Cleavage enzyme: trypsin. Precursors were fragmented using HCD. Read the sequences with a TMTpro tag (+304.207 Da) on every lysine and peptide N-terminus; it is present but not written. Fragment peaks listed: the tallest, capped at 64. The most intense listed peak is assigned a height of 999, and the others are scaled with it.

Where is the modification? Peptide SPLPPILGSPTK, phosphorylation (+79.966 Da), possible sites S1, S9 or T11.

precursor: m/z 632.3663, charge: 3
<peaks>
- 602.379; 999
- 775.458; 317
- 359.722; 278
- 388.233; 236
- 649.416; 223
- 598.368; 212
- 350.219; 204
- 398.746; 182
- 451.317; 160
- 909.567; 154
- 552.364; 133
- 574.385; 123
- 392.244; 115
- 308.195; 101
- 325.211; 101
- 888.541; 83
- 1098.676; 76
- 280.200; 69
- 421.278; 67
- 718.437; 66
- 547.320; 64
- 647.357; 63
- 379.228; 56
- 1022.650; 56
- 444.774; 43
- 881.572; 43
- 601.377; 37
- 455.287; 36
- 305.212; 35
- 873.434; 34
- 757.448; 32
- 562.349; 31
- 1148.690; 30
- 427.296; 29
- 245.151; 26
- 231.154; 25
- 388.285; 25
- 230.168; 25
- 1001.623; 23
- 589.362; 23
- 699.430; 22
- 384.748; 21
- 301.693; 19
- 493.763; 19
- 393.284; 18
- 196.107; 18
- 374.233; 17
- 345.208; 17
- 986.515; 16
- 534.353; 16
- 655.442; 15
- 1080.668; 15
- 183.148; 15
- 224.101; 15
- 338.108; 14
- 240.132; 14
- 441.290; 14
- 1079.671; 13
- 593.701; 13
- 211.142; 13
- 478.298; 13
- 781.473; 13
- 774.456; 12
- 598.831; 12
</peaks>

The site is S9, that is, SPLPPILGS[Phospho]PTK. The observation of y3²⁺ at 325.211, y2 at 552.364 and y3 at 649.416 is consistent with S9 and inconsistent with T11. A modification at S9 accounts for b1 at 392.244, b3 at 602.379 and b6 at 909.567, whereas one at S1 does not.

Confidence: firm
Annotated peaks: 602.38 -> b3; 775.46 -> y5-H3PO4; 359.72 -> y4-H3PO4²⁺; 388.23 -> y5-H3PO4²⁺; 649.42 -> y3; 598.37 -> y9-H3PO4²⁺; 451.32 -> y1; 909.57 -> b6; 552.36 -> y2; 574.39 -> a3; 392.24 -> b1; 308.20 -> internal-PLP; 325.21 -> y3²⁺; 888.54 -> y6-H3PO4; 1098.68 -> y8-H3PO4; 421.28 -> internal-LPPI; 718.44 -> y4-H3PO4; 647.36 -> y9²⁺; 1022.65 -> b7; 444.77 -> y6-H3PO4²⁺; 881.57 -> a6; 305.21 -> cleaved tag; 873.43 -> y5; 1148.69 -> b9-H3PO4; 1001.62 -> y7-H3PO4; 699.43 -> b4; 493.76 -> y6²⁺; 986.52 -> y6; 534.35 -> y2-H2O; 1080.67 -> b8 13C; 183.15 -> internal-PL-CO; 338.11 -> internal-LGS[Phospho]; 1079.67 -> b8; 211.14 -> internal-PL; 478.30 -> internal-PPILG; 598.83 -> y8²⁺